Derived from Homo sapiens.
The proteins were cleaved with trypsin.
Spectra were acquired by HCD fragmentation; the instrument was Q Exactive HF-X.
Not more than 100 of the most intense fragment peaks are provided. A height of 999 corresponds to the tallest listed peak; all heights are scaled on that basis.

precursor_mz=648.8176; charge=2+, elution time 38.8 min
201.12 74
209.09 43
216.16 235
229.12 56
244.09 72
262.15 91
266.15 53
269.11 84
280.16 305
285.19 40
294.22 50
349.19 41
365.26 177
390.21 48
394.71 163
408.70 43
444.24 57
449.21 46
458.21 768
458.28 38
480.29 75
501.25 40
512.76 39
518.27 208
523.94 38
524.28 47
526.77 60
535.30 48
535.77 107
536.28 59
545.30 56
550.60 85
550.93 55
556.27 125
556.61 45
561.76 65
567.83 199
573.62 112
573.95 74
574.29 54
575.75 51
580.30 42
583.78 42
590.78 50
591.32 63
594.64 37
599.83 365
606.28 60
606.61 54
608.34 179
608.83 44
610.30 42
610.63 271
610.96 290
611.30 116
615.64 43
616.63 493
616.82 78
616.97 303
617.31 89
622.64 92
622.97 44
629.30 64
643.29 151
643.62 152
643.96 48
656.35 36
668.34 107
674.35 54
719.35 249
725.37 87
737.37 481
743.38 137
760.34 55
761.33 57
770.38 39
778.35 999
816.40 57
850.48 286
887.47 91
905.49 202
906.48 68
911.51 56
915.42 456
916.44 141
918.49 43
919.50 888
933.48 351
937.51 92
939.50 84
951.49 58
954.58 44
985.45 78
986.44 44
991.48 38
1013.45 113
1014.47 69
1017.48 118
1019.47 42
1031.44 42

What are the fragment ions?
216.16 [b2-CH4SO], 262.15 [b2-H2O], 280.16 [b2], 294.22 [y2], 349.19 [b3-H3PO4], 365.26 [y3], 480.29 [y4], 591.32 [b5-H3PO4], 599.83 [precursor-H3PO4^2], 616.82 [precursor-CH4SO^2], 850.48 [y7], 919.50 [y8-H3PO4], 1017.48 [y8]

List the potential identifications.
M(+15.99)K(+4.03)S(+79.97)LEQDALR(+6.02)
Probability: 99%